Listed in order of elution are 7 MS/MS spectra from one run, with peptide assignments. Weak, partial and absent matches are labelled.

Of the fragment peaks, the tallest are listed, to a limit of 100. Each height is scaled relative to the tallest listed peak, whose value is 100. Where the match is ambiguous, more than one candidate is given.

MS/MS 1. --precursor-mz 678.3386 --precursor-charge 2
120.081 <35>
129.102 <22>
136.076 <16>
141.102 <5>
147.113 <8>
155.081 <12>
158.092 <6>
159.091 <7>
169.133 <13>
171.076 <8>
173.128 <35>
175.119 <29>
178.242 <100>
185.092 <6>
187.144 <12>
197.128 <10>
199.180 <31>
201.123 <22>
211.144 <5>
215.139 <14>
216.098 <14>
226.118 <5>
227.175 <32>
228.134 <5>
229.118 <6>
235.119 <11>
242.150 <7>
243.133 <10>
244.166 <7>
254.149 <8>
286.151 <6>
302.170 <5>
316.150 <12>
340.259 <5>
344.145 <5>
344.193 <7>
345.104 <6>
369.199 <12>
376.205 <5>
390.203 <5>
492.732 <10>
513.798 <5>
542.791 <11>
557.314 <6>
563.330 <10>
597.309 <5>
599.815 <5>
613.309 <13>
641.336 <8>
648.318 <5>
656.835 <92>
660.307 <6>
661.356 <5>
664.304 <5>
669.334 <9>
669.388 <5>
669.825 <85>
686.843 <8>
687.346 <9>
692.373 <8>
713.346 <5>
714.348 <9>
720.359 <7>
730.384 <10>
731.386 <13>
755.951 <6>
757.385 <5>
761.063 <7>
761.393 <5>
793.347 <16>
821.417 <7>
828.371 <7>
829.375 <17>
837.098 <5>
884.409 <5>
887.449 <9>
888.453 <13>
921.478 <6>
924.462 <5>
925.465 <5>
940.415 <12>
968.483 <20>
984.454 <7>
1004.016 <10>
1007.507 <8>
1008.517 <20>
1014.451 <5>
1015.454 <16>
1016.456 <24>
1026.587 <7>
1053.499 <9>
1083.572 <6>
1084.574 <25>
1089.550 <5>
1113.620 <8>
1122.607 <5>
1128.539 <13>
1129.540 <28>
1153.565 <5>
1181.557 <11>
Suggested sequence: [+43.0058]-STRFEEFLQR (prob. 0.35); something else (prob. 0.65)
Peak identities: 669.825: precursor-NH3 2+ | 120.081: imm(F) | 175.119: y1 | 968.483: y7 | 793.347: b6 | 940.415: b7 | 1181.557: b9 | 563.330: y4 | 669.334: precursor-H2O 2+ | 1053.499: b8 | 692.373: y5 | 821.417: y6 | 158.092: y1-NH3 | 286.151: y2-NH3 | 664.304: b5 | 390.203: EFL internal | 1153.565: a9

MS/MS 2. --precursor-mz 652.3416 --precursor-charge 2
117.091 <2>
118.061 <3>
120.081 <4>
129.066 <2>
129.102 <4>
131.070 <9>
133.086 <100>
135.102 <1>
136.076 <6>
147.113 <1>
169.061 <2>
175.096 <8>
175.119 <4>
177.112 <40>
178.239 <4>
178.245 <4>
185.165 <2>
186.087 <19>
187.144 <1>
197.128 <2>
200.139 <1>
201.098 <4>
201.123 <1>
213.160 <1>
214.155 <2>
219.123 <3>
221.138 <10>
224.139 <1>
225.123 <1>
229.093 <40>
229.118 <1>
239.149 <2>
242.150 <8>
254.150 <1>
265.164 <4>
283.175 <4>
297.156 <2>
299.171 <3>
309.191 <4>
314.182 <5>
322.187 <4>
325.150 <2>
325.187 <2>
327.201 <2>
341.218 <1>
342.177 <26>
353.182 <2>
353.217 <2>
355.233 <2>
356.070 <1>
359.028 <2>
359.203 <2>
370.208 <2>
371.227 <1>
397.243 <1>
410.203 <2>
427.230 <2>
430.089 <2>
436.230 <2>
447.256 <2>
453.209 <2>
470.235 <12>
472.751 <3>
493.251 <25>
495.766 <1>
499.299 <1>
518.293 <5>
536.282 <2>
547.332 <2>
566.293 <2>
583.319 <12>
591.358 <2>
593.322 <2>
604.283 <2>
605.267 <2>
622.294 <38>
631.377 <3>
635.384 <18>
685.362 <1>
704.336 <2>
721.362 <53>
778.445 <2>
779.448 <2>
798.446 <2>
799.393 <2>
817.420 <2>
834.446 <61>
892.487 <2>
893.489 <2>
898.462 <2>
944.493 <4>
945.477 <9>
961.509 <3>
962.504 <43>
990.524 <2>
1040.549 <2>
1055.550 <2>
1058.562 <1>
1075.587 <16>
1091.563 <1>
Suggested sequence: [+43.0058]-GQLQLVEGNFR (prob. 0.85); something else (prob. 0.15)
Mods: carbamylation on the N-terminus
Formula: C56H90N18O18
Error: +0.5 ppm
Species: Homo sapiens
Residues whose order the peaks leave open: G1-Q2
Peak identities: 834.446: y7 | 721.362: y6 | 962.504: y8 | 229.093: b2 | 622.294: y5 | 342.177: b3 | 493.251: y4 | 1075.587: y9 | 470.235: b4 | 583.319: b5 | 945.477: y8-NH3 | 242.150: QL internal | 314.182: a3 | 120.081: imm(F) | 175.119: y1 | 944.493: y8-H2O | 322.187: y2 | 201.098: a2 | 472.751: y8-H2O 2+ | 436.230: y3 | 325.150: b3-NH3 | 453.209: b4-NH3 | 593.322: y10-H2O 2+ | 355.233: LQL internal | 370.208: QLQ internal | 566.293: b5-NH3 | 185.165: LV-CO internal | 604.283: y5-H2O | 605.267: y5-NH3 | 214.155: QL-CO internal | 817.420: y7-NH3 | 704.336: y6-NH3 | 1058.562: y9-NH3 | 213.160: LV internal | 341.218: QLV internal | 201.123: VE-CO internal | 229.118: VE internal

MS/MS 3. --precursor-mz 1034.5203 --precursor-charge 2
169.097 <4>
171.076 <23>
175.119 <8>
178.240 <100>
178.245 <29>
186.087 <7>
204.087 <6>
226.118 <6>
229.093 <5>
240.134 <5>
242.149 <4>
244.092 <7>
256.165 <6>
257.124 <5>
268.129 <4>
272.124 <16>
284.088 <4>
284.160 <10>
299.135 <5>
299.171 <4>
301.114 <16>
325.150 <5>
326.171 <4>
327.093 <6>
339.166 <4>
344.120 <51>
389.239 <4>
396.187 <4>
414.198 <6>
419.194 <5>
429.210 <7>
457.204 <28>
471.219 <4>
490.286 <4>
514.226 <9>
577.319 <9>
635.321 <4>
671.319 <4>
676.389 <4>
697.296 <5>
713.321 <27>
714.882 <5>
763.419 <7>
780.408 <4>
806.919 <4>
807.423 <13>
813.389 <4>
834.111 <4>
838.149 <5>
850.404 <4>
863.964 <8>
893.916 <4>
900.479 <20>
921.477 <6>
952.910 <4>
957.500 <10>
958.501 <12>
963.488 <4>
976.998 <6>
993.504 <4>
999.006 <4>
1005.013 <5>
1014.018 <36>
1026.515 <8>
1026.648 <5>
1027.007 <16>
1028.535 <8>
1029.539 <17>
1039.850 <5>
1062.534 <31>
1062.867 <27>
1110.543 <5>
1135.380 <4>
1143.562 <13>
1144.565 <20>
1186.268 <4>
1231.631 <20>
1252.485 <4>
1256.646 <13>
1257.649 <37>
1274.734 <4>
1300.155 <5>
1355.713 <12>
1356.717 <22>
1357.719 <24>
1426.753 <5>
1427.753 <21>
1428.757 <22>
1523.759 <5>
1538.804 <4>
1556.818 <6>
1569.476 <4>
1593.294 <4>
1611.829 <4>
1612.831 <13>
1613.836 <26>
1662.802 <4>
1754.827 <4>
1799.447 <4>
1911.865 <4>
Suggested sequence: [+43.0058]-GQDLGQAVLDAGHSVSTLEK (prob. 0.90)
Mods: carbamylation on the N-terminus
Formula: C86H142N26O33
Error: +1.3 ppm
Species: Homo sapiens
Residues whose order the peaks leave open: G1-Q2, L18-K20
Peak identities: 344.120: b3 | 457.204: b4 | 713.321: b7 | 900.479: y8 | 1256.646: y12 | 1143.562: y11 | 958.501: y9 iso1 | 1355.713: y13 | 957.500: y9 | 514.226: b5 | 577.319: y5 | 1028.535: y10 | 244.092: DAG internal | 429.210: a4 | 763.419: y7 | 327.093: b3-NH3 | 414.198: QDLG internal | 229.093: b2 | 257.124: GQA internal | 1426.753: y14 | 299.171: LGQ internal | 1611.829: y16 | 676.389: y6 | 389.239: y3 | 490.286: y4

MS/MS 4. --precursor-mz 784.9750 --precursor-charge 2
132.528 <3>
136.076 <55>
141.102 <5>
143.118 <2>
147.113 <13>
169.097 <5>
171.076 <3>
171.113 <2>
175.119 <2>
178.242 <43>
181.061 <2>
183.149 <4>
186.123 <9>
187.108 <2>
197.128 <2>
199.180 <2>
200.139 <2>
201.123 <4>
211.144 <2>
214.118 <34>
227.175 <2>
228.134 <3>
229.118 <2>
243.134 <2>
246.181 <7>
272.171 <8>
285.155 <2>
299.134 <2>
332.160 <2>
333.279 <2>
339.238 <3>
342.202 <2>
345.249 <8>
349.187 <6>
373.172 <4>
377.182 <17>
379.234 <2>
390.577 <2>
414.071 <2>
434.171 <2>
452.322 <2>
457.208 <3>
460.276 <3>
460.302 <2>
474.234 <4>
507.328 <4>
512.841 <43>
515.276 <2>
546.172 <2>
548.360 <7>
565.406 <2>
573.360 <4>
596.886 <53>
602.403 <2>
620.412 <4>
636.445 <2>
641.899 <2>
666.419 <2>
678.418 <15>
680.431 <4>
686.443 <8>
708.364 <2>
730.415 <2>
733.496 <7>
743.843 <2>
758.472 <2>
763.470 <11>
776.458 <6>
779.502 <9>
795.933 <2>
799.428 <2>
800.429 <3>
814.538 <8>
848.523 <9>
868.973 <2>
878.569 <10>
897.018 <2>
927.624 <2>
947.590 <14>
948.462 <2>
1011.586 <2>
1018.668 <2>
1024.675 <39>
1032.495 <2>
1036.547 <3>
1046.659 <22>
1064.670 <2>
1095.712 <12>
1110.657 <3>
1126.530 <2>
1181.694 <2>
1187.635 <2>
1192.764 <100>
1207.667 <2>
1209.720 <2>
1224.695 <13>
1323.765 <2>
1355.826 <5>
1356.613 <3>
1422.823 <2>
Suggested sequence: [+43.0058]-GLYPAPLKIIDVVK (prob. 0.80); something else (prob. 0.20)
Peak identities: 1192.764: y11 | 136.076: imm(Y) | 596.886: y11 2+ | 512.841: y9 2+ | 1024.675: y9 | 214.118: b2 | 377.182: b3 | 678.418: y12 2+ | 147.113: y1 | 1224.695: b11 | 1095.712: y10 | 186.123: a2 | 814.538: y7 | 345.249: y3 | 686.443: y6 | 246.181: y2 | 548.360: y10 2+ | 349.187: a3 | 776.458: precursor-NH3 2+ | 1355.826: y12 | 169.097: PA internal | 141.102: PA-CO internal | 507.328: PAPLK internal | 201.123: ID-CO internal | 474.234: b4 | 573.360: y5 | 183.149: PL-CO internal | 680.431: PLKIID internal | 620.412: PAPLKI internal | 339.238: PLK internal | 460.276: y4 | 229.118: ID internal | 565.406: PLKII internal | 1422.823: b13 | 332.160: YPA internal | 1323.765: b12 | 1207.667: b11-NH3 | 379.234: PAPL internal | 342.202: IID internal | 452.322: PLKI internal | 211.144: PL internal | 199.180: II-CO internal | 927.624: y8 | 227.175: II internal

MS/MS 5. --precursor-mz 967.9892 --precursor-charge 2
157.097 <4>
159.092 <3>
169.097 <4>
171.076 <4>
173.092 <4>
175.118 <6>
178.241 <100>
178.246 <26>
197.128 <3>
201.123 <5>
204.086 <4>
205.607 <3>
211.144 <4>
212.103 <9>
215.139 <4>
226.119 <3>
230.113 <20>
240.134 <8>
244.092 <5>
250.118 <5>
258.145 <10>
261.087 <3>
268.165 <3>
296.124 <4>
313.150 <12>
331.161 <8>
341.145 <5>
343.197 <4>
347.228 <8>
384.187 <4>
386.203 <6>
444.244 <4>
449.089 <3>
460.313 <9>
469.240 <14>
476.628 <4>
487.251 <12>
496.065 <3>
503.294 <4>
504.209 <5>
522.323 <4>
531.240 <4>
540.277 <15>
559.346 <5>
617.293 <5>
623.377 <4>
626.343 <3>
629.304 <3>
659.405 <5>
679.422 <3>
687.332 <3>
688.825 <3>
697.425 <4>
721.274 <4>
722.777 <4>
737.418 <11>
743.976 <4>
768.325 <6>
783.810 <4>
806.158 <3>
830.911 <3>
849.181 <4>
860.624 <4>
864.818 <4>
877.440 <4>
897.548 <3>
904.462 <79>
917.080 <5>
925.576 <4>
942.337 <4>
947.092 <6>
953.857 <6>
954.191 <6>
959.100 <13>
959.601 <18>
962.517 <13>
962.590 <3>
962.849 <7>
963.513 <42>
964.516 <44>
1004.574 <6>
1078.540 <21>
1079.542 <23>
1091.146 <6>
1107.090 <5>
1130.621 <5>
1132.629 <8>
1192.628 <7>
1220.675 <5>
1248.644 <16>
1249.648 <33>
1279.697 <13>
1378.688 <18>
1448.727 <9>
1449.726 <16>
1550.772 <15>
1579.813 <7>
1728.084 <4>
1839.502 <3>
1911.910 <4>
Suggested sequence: [+43.0058]-ITQTAEGLDPENYLSIK (prob. 0.90)
Mods: carbamylation on the N-terminus
Formula: C84H135N21O31
Error: +0.3 ppm
Species: Homo sapiens
Residues whose order the peaks leave open: A5-E6, G7-L8, P10-E11, S15-K17
Peak identities: 964.516: y8 iso1 | 963.513: y8 | 1079.542: y9 iso1 | 1078.540: y9 | 1248.644: y11 | 540.277: b5-H2O | 469.240: b4-H2O | 487.251: b4 | 313.150: TQT-H2O internal | 737.418: y6 | 258.145: b2 | 460.313: y4 | 1448.727: y13 | 331.161: TQT internal | 240.134: b2-H2O | 347.228: y3 | 386.203: b3 | 617.293: PENYL internal | 504.209: PENY internal | 341.145: PEN internal | 157.097: b1 | 623.377: y5 | 830.911: y15-NH3 2+ | 687.332: b6

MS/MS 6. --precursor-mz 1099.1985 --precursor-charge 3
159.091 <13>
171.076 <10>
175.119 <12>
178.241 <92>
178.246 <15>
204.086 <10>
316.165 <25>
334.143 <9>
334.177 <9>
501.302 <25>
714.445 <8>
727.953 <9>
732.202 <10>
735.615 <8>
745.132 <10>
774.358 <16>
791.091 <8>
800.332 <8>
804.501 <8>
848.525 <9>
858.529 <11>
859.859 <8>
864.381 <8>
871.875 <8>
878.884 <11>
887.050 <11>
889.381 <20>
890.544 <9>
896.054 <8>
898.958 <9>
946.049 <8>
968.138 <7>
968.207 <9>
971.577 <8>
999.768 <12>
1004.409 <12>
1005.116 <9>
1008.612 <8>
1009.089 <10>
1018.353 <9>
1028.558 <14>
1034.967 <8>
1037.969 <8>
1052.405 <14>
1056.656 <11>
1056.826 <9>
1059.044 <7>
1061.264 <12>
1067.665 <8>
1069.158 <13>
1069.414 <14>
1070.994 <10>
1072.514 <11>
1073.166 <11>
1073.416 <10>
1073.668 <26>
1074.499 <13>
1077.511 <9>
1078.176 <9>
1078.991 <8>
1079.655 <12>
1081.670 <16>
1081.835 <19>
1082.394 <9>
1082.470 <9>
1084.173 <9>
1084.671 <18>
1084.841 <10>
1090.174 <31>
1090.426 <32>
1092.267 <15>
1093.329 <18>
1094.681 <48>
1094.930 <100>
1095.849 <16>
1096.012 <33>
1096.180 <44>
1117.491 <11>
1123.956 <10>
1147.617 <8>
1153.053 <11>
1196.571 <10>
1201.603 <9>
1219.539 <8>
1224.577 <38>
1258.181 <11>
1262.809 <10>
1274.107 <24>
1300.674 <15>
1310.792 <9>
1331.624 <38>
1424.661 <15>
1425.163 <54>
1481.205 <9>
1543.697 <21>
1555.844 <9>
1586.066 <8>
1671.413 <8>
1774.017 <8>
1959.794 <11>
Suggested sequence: VSFLWDVGSGVGRVEYPDLTIDDSYWYR as its M+1 isotope (prob. 0.90)
Mods: none
Formula: C153H216N36O46
Species: Homo sapiens
Residues whose order the peaks leave open: V1-F3, W5-D6, G8-V11, G12-Y16, P17-D18, L19-T20, S24-Y27
Peak identities: 1425.163: y24 2+ iso1 | 1331.624: y10 | 1224.577: y21 2+ | 316.165: b3-H2O | 1274.107: y22 2+ | 1543.697: y12 | 889.381: y6 | 774.358: y5 | 1424.661: y24 2+ | 159.091: imm(W) | 1074.499: y17 2+ | 175.119: y1 | 1004.409: y7 | 1117.491: y8 | 1481.205: y25 2+ | 334.177: b3

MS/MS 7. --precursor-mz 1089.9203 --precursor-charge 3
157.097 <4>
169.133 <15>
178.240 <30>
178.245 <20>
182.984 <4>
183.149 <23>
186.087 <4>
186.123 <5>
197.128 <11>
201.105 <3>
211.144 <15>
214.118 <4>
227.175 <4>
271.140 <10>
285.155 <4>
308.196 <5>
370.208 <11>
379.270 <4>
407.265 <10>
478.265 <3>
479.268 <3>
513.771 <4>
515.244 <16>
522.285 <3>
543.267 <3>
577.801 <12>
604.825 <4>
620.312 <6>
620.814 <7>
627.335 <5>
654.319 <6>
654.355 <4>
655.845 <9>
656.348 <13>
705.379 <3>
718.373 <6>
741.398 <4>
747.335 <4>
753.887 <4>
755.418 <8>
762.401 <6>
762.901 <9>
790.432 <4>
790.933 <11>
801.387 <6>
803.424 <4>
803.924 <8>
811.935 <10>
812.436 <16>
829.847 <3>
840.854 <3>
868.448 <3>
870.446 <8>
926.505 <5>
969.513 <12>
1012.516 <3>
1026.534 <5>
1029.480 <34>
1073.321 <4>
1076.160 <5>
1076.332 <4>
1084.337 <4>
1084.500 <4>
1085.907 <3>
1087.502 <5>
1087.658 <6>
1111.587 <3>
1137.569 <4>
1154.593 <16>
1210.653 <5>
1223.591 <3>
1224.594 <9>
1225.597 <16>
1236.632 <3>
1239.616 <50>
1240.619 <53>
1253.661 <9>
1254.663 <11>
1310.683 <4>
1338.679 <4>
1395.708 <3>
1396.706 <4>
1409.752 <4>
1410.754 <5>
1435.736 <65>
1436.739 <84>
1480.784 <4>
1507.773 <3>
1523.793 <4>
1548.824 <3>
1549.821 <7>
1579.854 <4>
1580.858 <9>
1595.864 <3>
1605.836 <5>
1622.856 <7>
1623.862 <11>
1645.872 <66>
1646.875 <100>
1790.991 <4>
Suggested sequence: K[+43.0058]YAHLVDVGQVGVNVPIPVPLPMFSFTGSR (prob. 0.80); [+43.0058]-KYAHLVDVGQVGVNVPIPVPLPMFSFTGSR (prob. 0.05); something else (prob. 0.15)
Species: Homo sapiens
Peak identities (top candidate): 1646.875: y15 iso1 | 1436.739: y13 iso1 | 1645.872: y15 | 1435.736: y13 | 1240.619: y11 iso1 | 1239.616: y11 | 1029.480: y9 | 515.244: y9 2+ | 1154.593: b10 | 812.436: b15 2+ iso1 | 656.348: b5 | 577.801: b10 2+ | 969.513: b8 | 370.208: VGVN internal | 1254.663: b11 iso1 | 1623.862: b15 iso1 | 407.265: VPIP internal | 271.140: GVN internal | 811.935: b15 2+ | 1253.661: b11 | 762.901: b14 2+ iso1 | 655.845: b12 2+ | 870.446: b7 | 755.418: b6 | 620.814: y11 2+ iso1 | 1622.856: b15 | 620.312: y11 2+ | 762.401: b14 2+ | 801.387: y7 | 654.319: y6 | 718.373: y13 2+ | 308.196: PIP internal | 1605.836: b15-NH3 | 627.335: b11 2+ | 1410.754: b13 iso1 | 1026.534: b9 | 1409.752: b13 | 1137.569: b10-NH3 | 1310.683: b12 | 285.155: VGQ internal | 1523.793: b14 | 1338.679: y12 | 803.424: b15-NH3 2+ | 513.771: b9 2+ | 753.887: b14-NH3 2+ | 1236.632: b11-NH3 | 705.379: b13 2+ | 543.267: b4 | 1548.824: y14

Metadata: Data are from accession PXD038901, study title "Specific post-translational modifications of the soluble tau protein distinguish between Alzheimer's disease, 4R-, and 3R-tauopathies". Organism: Homo sapiens. Sarkosyl fractionation of cortex; soluble tau immunoprecipitated (HJ8.7), insoluble pellet urea-solubilised; trypsin digestion; nanoLC C18, Orbitrap Fusion Lumos, DDA HCD for PTMs and SureQuant PRM with AQUA peptides for isoforms. The sample: material: post mortem brain cortex. Protease: trypsin. Fragmentation: HCD; instrument: Orbitrap Fusion Lumos.